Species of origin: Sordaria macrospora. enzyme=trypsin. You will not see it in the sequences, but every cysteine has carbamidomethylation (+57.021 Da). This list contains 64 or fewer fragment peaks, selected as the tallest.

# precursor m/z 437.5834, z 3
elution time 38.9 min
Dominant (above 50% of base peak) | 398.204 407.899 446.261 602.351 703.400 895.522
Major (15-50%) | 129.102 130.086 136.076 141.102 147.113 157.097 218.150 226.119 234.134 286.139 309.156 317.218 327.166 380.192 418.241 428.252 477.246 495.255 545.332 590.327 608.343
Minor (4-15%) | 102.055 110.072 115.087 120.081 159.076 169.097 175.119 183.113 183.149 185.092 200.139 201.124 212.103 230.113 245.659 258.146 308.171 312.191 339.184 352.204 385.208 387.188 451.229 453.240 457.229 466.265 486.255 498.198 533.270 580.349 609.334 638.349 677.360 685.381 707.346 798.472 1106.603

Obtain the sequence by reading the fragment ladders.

With a charge of 3+, the precursor at m/z 437.5834 amounts to 1309.728 Da as a neutral molecule.

The y series goes from the C-terminus, and its starting value is water plus a proton (19.018):
y1 147.113: +128.095 = K
y2 218.150: +71.037 = A
y3 317.218: +99.068 = V
y4 446.261: +129.043 = E
y5 545.332: +99.071 = V
y6 602.351: +57.019 = G
y7 703.400: +101.049 = T
From the final y ion to the whole peptide (MH+): 607.34 = a gap that this step does not resolve

b series, reading in from the N-terminus, initial value a proton (1.007):
b2 169.097: +168.090 = a gap (could be A + P, in either order)
b4 398.204: +229.107 = a gap (could be Q + T, in either order)
b5 495.255: +97.051 = P
b6 608.343: +113.088 = L/I

Sequence with mass gaps: [168.090 Da][229.107 Da]PLTGVEVAK. Each L may be isoleucine.

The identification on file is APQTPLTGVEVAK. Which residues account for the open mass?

168.090 = AP (calculated 168.090)
229.107 = QT (calculated 229.106)
The peptide's calculated mass is 1309.724 Da.

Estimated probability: 0.99
Explained peaks: 102.055 is Imm-E | 129.102 is y1-H2O | 130.086 is y1-NH3 | 141.102 is a2 | 147.113 is y1 | 157.097 is int GV | 159.076 is int TG | 169.097 is b2 | 200.139 is y2-H2O | 201.124 is y2-NH3 | 212.103 is int QT-H2O | 218.150 is y2 | 226.119 is int PQ | 230.113 is int QT | 258.146 is int TGV | 286.139 is int GVE | 309.156 is int PQT-H2O | 312.191 is int TPL | 317.218 is y3 | 327.166 is int PQT | 352.204 is y7^2 | 380.192 is b4-H2O | 385.208 is int GVEV | 387.188 is int TGVE | 398.204 is b4 | 428.252 is y4-H2O | 446.261 is y4 | 477.246 is b5-H2O | 495.255 is b5 | 545.332 is y5 | 580.349 is a6 | 590.327 is b6-H2O | 602.351 is y6 | 608.343 is b6 | 638.349 is int PQTPLT | 685.381 is y7-H2O | 703.400 is y7 | 798.472 is y8-H2O | 895.522 is y9-H2O